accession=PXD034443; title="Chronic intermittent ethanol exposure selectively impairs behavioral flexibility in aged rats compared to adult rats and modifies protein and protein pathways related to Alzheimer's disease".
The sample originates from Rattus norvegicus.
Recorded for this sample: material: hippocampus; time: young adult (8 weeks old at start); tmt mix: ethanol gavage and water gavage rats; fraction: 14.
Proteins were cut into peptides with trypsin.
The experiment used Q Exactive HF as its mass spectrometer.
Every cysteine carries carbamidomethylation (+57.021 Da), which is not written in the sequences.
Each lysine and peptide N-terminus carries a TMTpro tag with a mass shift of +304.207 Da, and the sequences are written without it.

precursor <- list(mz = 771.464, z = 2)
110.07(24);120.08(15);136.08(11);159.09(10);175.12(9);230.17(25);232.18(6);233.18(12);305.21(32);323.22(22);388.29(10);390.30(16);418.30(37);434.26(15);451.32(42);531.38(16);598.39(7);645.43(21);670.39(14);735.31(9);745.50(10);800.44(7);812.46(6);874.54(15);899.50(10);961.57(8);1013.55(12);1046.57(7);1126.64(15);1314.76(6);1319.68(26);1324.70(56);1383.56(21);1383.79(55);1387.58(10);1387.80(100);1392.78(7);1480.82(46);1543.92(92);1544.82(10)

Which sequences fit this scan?
LLNVESMK (prob. 0.95)

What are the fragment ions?
305.21 = cleaved tag, 390.30 = a1, 418.30 = b1, 451.32 = y1, 531.38 = b2, 645.43 = b3